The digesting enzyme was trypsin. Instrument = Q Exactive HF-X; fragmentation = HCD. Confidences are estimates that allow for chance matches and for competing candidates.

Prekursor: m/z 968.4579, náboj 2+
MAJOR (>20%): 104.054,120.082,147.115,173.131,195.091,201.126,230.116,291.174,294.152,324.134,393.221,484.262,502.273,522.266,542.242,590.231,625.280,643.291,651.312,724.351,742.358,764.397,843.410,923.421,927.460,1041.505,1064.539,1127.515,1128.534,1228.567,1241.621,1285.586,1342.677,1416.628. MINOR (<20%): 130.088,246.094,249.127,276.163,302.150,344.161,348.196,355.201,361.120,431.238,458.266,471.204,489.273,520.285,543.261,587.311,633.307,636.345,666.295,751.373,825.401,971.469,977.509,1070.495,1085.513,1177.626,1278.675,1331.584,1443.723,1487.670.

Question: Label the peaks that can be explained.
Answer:
147.115: y1
276.163: y2
489.273: y4
636.345: y5
751.373: y6
923.421: y8
1127.515: y10
1228.567: y11
1285.586: y12
643.291: y12++
1416.628: y13
1487.670: y14
201.126: b2
348.196: b3
520.285: b5
130.088: y1-NH3
431.238: b4-H2O
502.273: b5-H2O
633.307: b6-H2O
173.131: a2
104.054: Imm-M
120.082: Imm-F

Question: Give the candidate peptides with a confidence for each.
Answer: SLFTAMGTGFGDDFNVEK (prob. 99%)

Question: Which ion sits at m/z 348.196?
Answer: m/z 348.196 corresponds to b3, i.e. the first 3 residues (SLF), charge 1+.